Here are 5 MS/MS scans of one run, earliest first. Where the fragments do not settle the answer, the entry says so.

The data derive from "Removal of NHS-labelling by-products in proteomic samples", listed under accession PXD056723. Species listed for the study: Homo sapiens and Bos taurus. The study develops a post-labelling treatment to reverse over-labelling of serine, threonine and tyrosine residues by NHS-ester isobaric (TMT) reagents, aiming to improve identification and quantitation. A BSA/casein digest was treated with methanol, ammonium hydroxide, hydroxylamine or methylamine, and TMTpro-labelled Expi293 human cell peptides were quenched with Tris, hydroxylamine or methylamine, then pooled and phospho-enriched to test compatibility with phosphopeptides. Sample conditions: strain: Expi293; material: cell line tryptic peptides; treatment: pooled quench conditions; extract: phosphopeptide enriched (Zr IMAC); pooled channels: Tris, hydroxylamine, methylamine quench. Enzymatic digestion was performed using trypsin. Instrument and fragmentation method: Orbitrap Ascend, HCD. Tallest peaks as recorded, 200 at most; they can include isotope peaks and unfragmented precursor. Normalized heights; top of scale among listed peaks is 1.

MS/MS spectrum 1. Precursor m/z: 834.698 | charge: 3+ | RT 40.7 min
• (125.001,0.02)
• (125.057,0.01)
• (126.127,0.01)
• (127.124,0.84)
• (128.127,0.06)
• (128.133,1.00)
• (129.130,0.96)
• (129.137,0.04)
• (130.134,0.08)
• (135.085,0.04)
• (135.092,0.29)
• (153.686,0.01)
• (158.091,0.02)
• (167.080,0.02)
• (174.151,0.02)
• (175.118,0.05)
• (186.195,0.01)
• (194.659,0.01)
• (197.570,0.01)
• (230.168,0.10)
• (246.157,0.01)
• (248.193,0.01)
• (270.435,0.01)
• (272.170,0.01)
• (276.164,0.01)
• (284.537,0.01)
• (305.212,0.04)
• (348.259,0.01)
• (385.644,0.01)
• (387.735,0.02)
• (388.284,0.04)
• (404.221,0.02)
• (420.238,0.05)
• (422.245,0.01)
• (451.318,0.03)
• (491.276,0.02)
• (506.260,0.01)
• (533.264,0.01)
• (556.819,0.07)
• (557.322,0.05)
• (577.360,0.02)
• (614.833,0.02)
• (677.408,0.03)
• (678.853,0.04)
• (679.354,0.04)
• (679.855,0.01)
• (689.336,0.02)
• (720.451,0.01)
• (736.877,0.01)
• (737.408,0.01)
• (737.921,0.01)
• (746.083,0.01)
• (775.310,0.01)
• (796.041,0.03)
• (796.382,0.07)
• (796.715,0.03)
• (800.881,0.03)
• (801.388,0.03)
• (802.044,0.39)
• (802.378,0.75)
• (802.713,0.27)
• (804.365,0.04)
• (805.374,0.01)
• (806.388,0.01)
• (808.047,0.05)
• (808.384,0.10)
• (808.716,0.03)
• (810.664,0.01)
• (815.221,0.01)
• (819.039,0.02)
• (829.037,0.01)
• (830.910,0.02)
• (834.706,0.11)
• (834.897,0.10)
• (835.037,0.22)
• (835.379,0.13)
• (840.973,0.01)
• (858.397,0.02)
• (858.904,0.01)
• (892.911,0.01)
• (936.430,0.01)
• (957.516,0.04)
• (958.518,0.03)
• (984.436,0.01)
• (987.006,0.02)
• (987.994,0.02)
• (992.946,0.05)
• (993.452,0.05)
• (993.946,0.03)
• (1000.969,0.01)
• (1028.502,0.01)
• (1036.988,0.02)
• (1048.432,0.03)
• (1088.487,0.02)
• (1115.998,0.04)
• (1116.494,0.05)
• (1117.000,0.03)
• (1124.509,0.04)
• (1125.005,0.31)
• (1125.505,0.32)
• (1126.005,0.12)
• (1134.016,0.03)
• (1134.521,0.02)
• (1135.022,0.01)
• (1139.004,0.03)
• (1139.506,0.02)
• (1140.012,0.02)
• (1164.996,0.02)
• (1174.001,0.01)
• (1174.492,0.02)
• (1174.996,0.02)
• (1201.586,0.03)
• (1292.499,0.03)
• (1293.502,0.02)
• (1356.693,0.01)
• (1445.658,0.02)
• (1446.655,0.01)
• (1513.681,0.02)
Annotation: 175.118 is y1 +R | 276.164 is y2 +T | 404.221 is y3 +Q | 533.264 is y4 +E | 556.819 is y6++ +FK[+304.2071] | 1356.693 is y8 +ED | 678.853 is y8++ | 800.881 is y10++ +ED | 858.397 is y11++ +D | 420.238 is b1 +[+304.2071]-D | 491.276 is b2 +A | 158.091 is y1-NH3 | 892.911 is y12-H3PO4++ | 992.946 is y14-H3PO4++ | 689.336 is b4-H3PO4 | 804.365 is b5-H3PO4 | 1048.432 is b7-H3PO4 | 1292.499 is b9-H3PO4 | 936.430 is b11-H3PO4++ | 802.044 is precursor-H3PO4+++ | 829.037 is precursor-NH3+++ | 834.706 is precursor+++ | 305.212 is whole tag | 126.127 is tag reporter | 127.124 is tag reporter | 128.127 is tag reporter | 128.133 is tag reporter | 129.130 is tag reporter | 129.137 is tag reporter | 130.134 is tag reporter | 557.322 is y6++ 13C | 679.354 is y8++ 13C | 679.855 is y8++ 13C2 | 801.388 is y10++ 13C | 802.378 is precursor-H3PO4+++ 13C | 802.713 is precursor-H3PO4+++ 13C2 | 805.374 is b5-H3PO4 13C | 835.037 is precursor+++ 13C | 835.379 is precursor+++ 13C2 | 858.904 is y11++ 13C | 993.452 is y14-H3PO4++ 13C | 993.946 is y14-H3PO4++ 13C2 | 1293.502 is b9-H3PO4 13C
Call: [+304.2071]-DAES[+79.9663]DEDEDFK[+304.2071]EQTR (confident)
Formula: C88[13C]14H159N22[15N]4O44P
Order not fixed by the main ion series: E3-S4, E6-D7, E8-D9, F10-K11

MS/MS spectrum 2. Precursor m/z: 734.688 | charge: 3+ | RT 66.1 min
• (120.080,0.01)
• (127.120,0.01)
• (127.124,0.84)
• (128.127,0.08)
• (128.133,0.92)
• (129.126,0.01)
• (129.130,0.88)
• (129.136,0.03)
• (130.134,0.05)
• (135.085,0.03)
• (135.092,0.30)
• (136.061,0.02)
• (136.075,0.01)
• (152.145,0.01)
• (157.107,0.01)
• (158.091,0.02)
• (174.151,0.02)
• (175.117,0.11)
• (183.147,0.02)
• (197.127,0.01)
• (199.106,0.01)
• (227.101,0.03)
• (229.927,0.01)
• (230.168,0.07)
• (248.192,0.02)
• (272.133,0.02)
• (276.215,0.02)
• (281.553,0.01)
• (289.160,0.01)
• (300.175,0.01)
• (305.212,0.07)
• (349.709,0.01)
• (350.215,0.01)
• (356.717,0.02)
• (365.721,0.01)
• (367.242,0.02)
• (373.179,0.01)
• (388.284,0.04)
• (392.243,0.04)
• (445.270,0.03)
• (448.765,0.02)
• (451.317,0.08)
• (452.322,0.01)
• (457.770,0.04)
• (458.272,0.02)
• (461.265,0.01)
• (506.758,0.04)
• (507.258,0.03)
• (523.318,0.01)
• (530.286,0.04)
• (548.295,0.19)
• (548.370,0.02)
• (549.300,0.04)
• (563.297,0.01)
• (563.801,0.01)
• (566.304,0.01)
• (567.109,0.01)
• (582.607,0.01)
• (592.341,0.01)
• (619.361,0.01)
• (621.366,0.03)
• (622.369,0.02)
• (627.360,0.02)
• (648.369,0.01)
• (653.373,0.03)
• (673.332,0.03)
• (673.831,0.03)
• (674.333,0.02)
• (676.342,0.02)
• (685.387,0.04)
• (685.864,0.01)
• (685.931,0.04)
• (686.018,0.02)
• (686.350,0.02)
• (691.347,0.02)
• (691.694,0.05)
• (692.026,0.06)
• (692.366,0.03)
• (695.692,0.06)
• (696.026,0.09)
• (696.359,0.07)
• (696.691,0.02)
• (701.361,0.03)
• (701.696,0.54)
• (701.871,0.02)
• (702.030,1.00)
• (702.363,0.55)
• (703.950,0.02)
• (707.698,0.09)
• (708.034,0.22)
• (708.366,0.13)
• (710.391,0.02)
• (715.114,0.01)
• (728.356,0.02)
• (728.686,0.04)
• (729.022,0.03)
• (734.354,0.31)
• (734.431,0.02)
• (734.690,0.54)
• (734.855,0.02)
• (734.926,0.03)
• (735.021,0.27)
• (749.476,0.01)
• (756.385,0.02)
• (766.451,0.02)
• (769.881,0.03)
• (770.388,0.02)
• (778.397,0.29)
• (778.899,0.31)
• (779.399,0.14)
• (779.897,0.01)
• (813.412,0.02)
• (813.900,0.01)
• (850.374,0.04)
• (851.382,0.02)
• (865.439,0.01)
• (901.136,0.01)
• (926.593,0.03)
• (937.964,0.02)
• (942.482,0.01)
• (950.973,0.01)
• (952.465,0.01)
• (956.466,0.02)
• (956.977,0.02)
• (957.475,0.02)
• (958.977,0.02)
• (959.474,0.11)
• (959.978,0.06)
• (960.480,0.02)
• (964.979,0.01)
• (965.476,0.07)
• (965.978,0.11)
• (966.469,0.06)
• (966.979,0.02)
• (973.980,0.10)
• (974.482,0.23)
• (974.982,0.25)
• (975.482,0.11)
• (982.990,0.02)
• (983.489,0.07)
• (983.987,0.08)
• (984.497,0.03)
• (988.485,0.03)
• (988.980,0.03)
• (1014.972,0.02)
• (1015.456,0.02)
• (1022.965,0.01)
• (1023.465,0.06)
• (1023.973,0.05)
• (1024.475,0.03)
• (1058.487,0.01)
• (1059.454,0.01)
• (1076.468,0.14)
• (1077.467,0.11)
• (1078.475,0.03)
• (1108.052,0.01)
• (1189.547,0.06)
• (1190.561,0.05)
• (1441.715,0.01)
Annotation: 175.117 is y1 +R | 289.160 is y2 +N | 850.374 is y8 | 1076.468 is y10 +PE | 1189.547 is y11 +L | 673.332 is y12++ +R | 778.397 is y14++ +PI | 392.243 is b1 +[+304.2071]-S | 506.758 is b6++ | 563.297 is b7++ +L | 676.342 is b9++ +PE | 813.900 is b12++ +MSG | 157.107 is y1-H2O | 158.091 is y1-NH3 | 272.133 is y2-NH3 | 373.179 is y3-NH3 | 1059.454 is y10-NH3 | 1441.715 is y13-NH3 | 769.881 is y14-NH3++ | 461.265 is b2-H2O | 548.295 is b3-H3PO4 | 457.770 is b6-H3PO4++ | 627.360 is b9-H3PO4++ | 964.979 is b16-H3PO4++ | 701.696 is precursor-H3PO4+++ | 728.356 is precursor-H2O+++ | 728.686 is precursor-NH3+++ | 734.354 is precursor+++ | 367.242 is internal PIR | 305.212 is whole tag | 127.120 is tag reporter | 127.124 is tag reporter | 128.127 is tag reporter | 128.133 is tag reporter | 129.126 is tag reporter | 129.130 is tag reporter | 129.136 is tag reporter | 130.134 is tag reporter | 458.272 is b6-H3PO4++ 13C | 507.258 is b6++ 13C | 549.300 is b3-H3PO4 13C | 563.801 is b7++ 13C | 673.831 is y12++ 13C | 674.333 is y12++ 13C2 | 702.030 is precursor-H3PO4+++ 13C | 702.363 is precursor-H3PO4+++ 13C2 | 729.022 is precursor-NH3+++ 13C | 734.690 is precursor+++ 13C | 735.021 is precursor+++ 13C2 | 770.388 is y14-NH3++ 13C | 778.899 is y14++ 13C | 779.399 is y14++ 13C2 | 779.897 is y14++ 13C3 | 851.382 is y8 13C | 965.476 is b16-H3PO4++ 13C | 965.978 is b16-H3PO4++ 13C2 | 1077.467 is y10 13C | 1078.475 is y10 13C2
Call: [+304.2071]-SSS[+79.9663]PIRLPEMSGGQTNR as its M+1 isotope (likely); else [+304.2071]-SS[+79.9663]SPIRLPEMSGGQTNR as its M+1 isotope (unlikely)
Too few site-determining ions to place the modification firmly.

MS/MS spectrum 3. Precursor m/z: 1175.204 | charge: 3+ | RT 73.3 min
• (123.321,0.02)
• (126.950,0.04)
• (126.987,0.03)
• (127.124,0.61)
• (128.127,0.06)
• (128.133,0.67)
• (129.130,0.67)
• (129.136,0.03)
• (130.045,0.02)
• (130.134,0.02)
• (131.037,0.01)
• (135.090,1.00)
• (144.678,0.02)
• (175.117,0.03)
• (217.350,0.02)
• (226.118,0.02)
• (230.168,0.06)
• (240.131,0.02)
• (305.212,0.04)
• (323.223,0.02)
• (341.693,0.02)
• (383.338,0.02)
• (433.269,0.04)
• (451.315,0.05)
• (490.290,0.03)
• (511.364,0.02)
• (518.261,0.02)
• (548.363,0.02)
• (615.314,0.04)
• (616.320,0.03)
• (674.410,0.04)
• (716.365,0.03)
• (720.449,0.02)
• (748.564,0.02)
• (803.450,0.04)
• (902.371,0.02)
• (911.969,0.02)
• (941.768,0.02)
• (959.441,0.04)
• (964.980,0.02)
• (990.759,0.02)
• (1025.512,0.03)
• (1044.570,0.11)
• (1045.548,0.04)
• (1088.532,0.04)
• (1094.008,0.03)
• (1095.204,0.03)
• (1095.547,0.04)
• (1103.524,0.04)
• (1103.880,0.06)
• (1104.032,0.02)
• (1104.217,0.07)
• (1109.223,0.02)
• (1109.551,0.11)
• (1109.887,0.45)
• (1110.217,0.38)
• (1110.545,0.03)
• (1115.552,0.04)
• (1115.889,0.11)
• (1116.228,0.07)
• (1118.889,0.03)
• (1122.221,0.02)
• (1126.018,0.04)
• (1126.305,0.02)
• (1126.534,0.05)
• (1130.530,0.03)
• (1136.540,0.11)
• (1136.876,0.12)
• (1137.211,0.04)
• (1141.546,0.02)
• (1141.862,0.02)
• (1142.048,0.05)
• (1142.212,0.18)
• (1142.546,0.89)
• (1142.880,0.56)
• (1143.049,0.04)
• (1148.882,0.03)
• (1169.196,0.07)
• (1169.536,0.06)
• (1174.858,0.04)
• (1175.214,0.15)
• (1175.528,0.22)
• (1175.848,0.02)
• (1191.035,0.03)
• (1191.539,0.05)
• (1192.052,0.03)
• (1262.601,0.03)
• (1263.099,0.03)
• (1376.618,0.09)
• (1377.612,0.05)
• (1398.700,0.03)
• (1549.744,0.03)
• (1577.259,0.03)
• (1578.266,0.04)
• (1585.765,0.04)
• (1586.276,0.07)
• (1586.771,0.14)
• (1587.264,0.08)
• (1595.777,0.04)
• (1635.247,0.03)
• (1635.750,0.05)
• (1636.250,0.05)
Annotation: 175.117 is y1 +R | 518.261 is y4 +QQS | 615.314 is y5 +P | 716.365 is y6 +T | 1103.524 is y9 +NLC[+57.0215] | 1376.618 is y12 +GSE | 1191.035 is y21++ | 433.269 is b1 +[+304.2071]-Q | 490.290 is b2 +G | 674.410 is b4 +LA | 803.450 is b5 +E | 1142.546 is b8 +TAS[+79.9663] | 1595.777 is b13 | 1142.048 is y21-H3PO4++ | 1044.570 is b8-H3PO4 | 1094.008 is b18-NH3++ | 1142.212 is precursor-H3PO4+++ | 1169.196 is precursor-NH3+++ | 226.118 is internal PQ | 305.212 is whole tag | 127.124 is tag reporter | 128.127 is tag reporter | 128.133 is tag reporter | 129.130 is tag reporter | 129.136 is tag reporter | 130.134 is tag reporter | 616.320 is y5 13C | 1169.536 is precursor-NH3+++ 13C | 1191.539 is y21++ 13C | 1377.612 is y12 13C
Call: [+304.2071]-QGLAETAS[+79.9663]PVAVSLRS[+79.9663]DGSENLC[+57.0215]TPQQSR as its M+1 isotope (possible); else [+304.2071]-QGLAETAS[+79.9663]PVAVS[+79.9663]LRSDGSENLC[+57.0215]TPQQSR as its M+1 isotope (unlikely); else [+304.2071]-QGLAET[+79.9663]ASPVAVSLRS[+79.9663]DGSENLC[+57.0215]TPQQSR as its M+1 isotope (unlikely)
Too few site-determining ions to place the modification firmly.

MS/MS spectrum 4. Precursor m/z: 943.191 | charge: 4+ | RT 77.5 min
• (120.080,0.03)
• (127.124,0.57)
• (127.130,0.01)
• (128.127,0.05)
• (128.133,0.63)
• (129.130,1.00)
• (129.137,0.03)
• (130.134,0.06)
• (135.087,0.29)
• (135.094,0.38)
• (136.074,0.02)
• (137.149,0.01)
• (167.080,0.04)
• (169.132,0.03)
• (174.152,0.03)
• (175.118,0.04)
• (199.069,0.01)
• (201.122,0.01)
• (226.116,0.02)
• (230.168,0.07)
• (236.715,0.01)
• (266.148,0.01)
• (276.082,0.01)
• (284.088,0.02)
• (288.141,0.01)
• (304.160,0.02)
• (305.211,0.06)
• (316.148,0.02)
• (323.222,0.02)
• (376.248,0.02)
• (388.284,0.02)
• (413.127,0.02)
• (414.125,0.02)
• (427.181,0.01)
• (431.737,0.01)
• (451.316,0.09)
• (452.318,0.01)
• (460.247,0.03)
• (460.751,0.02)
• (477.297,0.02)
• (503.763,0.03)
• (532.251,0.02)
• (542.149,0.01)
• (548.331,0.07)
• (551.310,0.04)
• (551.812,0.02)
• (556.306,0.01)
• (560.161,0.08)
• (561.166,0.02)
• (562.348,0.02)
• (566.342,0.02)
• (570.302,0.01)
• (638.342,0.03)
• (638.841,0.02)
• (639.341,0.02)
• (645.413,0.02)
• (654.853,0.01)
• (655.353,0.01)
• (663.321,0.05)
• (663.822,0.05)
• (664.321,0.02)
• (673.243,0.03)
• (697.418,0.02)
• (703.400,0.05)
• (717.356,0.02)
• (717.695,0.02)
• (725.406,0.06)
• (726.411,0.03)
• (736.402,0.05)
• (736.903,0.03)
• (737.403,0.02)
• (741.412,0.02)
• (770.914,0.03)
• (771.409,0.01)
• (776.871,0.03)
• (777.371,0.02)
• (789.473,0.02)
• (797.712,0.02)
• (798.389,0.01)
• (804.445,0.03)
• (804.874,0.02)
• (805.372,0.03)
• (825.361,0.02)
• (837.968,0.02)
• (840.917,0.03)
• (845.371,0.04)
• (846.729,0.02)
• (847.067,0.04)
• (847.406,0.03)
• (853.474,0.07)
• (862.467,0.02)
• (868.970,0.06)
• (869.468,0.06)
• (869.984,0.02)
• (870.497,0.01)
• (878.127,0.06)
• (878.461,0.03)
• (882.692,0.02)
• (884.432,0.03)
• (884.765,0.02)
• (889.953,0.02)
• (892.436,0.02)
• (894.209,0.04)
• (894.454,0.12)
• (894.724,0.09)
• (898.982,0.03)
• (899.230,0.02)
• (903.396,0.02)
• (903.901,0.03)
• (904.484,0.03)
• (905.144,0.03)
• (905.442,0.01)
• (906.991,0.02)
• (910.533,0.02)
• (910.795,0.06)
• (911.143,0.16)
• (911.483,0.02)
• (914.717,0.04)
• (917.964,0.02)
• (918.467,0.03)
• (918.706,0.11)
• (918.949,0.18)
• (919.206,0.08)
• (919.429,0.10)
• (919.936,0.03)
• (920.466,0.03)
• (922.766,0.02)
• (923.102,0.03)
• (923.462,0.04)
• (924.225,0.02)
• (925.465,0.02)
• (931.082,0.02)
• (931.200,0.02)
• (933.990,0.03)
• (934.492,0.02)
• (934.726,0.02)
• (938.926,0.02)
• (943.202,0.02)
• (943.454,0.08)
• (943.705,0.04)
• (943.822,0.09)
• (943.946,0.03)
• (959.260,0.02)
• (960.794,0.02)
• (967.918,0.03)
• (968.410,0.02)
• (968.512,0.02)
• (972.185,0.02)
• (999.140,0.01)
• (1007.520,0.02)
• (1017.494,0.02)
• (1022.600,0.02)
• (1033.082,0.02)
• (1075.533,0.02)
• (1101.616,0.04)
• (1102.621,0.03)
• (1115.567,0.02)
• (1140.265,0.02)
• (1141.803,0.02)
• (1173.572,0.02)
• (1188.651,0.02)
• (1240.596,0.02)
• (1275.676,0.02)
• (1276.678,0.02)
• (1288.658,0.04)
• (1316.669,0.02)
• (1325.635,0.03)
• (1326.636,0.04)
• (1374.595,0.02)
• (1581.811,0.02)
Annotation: 451.316 is y1 +K[+304.2071] | 566.342 is y2 +D | 703.400 is y3 +H | 804.445 is y4 +T | 1101.616 is y7 +PSL | 551.310 is y7++ | 1188.651 is y8 +S | 1275.676 is y9 +S | 638.342 is y9++ | 736.402 is y11++ +PV | 917.964 is y14++ +PVS[+79.9663] | 1173.572 is y19++ | 562.348 is b3 +[+304.2071]-SLG | 725.406 is b4 +Y | 862.467 is b5 +H | 431.737 is b5++ | 460.247 is b6++ +G | 503.763 is b7++ +S | 825.361 is b12++ | 903.396 is b14++ +GV | 967.918 is b15++ +E | 548.331 is y2-H2O | 770.914 is y12-H3PO4++ | 868.970 is y14-H3PO4++ | 1075.533 is b8-H2O | 1325.635 is b10-H3PO4 | 663.321 is b10-H3PO4++ | 804.874 is b13-H3PO4++ | 697.418 is a4 | 136.074 is imm(Y) | 305.211 is whole tag | 127.124 is tag reporter | 127.130 is tag reporter | 128.127 is tag reporter | 128.133 is tag reporter | 129.130 is tag reporter | 129.137 is tag reporter | 130.134 is tag reporter | 452.318 is y1 13C | 460.751 is b6++ 13C | 551.812 is y7++ 13C | 638.841 is y9++ 13C | 639.341 is y9++ 13C2 | 663.822 is b10-H3PO4++ 13C | 664.321 is b10-H3PO4++ 13C2 | 726.411 is b4 13C | 736.903 is y11++ 13C | 737.403 is y11++ 13C2 | 771.409 is y12-H3PO4++ 13C | 805.372 is b13-H3PO4++ 13C | 869.468 is y14-H3PO4++ 13C | 903.901 is b14++ 13C | 918.467 is y14++ 13C | 1102.621 is y7 13C | 1276.678 is y9 13C | 1326.636 is b10-H3PO4 13C
Call: [+304.2071]-SLGYHGSSYS[+79.9663]PEGVEPVS[+79.9663]PVSSPSLTHDK[+304.2071] as its M+1 isotope (probable); else [+304.2071]-SLGYHGSS[+79.9663]YSPEGVEPVS[+79.9663]PVSSPSLTHDK[+304.2071] as its M+1 isotope (unlikely)
Too few site-determining ions to place the modification firmly.
Formula: C147[13C]14H250N36[15N]4O59P2
Order not fixed by the main ion series: S1-G3, S8-S10, P11-E12, G13-V14, P16-S18, P19-V20, P23-L25

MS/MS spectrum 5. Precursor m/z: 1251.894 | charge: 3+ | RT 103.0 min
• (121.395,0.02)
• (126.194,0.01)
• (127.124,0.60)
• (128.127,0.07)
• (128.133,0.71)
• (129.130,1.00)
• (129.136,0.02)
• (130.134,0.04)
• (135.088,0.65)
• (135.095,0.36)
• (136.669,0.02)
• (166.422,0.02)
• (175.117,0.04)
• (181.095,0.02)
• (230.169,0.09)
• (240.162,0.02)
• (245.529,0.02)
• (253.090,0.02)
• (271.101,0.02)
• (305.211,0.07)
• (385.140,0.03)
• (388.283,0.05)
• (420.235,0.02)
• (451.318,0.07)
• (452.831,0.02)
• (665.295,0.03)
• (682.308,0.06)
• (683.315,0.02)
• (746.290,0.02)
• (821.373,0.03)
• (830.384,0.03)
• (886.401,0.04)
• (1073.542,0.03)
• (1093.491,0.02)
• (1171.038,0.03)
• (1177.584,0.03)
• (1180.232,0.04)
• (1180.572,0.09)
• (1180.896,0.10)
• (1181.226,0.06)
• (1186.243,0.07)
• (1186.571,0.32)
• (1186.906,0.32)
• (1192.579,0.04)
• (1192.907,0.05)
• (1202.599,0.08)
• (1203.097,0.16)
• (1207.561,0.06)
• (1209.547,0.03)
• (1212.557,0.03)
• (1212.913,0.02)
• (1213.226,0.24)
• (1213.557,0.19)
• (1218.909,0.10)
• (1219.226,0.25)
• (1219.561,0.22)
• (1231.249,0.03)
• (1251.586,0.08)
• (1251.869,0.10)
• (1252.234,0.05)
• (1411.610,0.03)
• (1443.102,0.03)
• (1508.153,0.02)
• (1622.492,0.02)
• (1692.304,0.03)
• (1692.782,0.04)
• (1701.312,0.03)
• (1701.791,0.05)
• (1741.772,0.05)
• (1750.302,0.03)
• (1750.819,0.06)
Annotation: 271.101 is y2 +HD | 385.140 is y3 +N | 682.308 is y6 +PSI | 1073.542 is y16++ | 420.235 is b1 +[+304.2071]-D | 886.401 is b5 | 1186.571 is b8 +RSG | 1741.772 is b25++ | 253.090 is y2-H2O | 1692.782 is b25-H3PO4++ | 1218.909 is precursor-H3PO4+++ | 305.211 is whole tag | 127.124 is tag reporter | 128.127 is tag reporter | 128.133 is tag reporter | 129.130 is tag reporter | 129.136 is tag reporter | 130.134 is tag reporter | 683.315 is y6 13C
Call: [+304.2071]-DTYSDRSGSS[+79.9663]S[+79.9663]PDSEITELK[+304.2071]FPSINHD as its M+1 isotope (unlikely); else [+304.2071]-DTYSDRS[+79.9663]GSSS[+79.9663]PDSEITELK[+304.2071]FPSINHD as its M+1 isotope (unlikely); else [+304.2071]-DTYSDRSGS[+79.9663]SS[+79.9663]PDSEITELK[+304.2071]FPSINHD as its M+1 isotope (unlikely)
Too few site-determining ions to place the modification firmly.